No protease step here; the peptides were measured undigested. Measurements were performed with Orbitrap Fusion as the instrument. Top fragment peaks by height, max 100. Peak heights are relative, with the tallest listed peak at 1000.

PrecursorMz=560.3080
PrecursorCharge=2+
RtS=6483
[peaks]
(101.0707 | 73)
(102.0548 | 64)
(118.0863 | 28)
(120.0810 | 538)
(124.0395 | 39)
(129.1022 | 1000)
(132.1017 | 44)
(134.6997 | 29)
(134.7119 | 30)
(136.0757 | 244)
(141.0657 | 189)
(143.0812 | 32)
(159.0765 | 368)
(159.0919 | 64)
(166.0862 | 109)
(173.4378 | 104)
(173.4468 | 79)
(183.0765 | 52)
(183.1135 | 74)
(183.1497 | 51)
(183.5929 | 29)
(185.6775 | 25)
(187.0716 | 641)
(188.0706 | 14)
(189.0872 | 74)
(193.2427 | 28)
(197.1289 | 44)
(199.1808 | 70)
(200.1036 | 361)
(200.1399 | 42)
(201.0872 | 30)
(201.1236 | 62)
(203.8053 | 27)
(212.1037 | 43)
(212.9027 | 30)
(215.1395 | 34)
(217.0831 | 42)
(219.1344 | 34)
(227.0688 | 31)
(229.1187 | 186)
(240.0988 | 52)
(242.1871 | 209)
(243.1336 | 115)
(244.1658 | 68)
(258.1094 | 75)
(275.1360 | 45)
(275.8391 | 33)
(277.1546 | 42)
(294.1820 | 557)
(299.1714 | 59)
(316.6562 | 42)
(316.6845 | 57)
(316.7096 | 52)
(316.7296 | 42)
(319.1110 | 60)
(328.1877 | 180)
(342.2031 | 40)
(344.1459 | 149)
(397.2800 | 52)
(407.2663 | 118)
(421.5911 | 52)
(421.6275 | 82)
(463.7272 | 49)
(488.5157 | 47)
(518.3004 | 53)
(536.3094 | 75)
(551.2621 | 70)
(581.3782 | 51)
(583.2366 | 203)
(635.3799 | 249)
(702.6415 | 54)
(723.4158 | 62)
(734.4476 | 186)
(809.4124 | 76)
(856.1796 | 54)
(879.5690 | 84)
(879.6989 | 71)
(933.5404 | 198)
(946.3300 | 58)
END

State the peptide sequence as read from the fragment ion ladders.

The 2+ precursor ion, m/z 560.3080, has neutral mass 1118.601 Da.

The y ions, taken from the C-terminus, build up from water plus a proton (19.018):
y1 166.0862: +147.0684 = F
y2 294.1820: +128.0958 = K
y3 407.2663: +113.0843 = L/I
y4 536.3094: +129.0431 = E
y5 635.3799: +99.0705 = V
y6 734.4476: +99.0677 = V
y8 933.5404: +199.0928 = possibly A + Q
The gap from the last y ion to the whole peptide (MH+) is 186.07, which corresponds to possibly W, or A + D, or E + G

With a proton (1.007) as the starting point, the b ladder from the N-terminus reads:
b? 187.0716: +186.0643 = possibly W, or A + D, or E + G
b? 258.1094: +71.0378 = A

The complement of y 734.4476 lies 128.06 from b 258.1094: Q

Reading, N- to C-terminus: <186.0643>AQVVELKF (unresolved stretches are given as masses). L is written for L/I.

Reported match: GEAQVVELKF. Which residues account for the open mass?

186.0643 Da is GE, whose residues add up to 186.064.
The whole peptide comes to 1118.597 Da, against 1118.601 measured.

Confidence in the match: almost certain
What each peak is: 166.0862 = y1, 294.1820 = y2, 407.2663 = y3, 536.3094 = y4, 635.3799 = y5, 734.4476 = y6, 933.5404 = y8, 187.0716 = b2, 258.1094 = b3, 277.1546 = y2-NH3, 518.3004 = y4-H2O, 240.0988 = b3-H2O, 809.4124 = b8-NH3, 159.0765 = a2, 299.1714 = internal AQV, 328.1877 = internal VVE, 342.2031 = internal VEL, 101.0707 = Imm-Q, 102.0548 = Imm-E, 120.0810 = Imm-F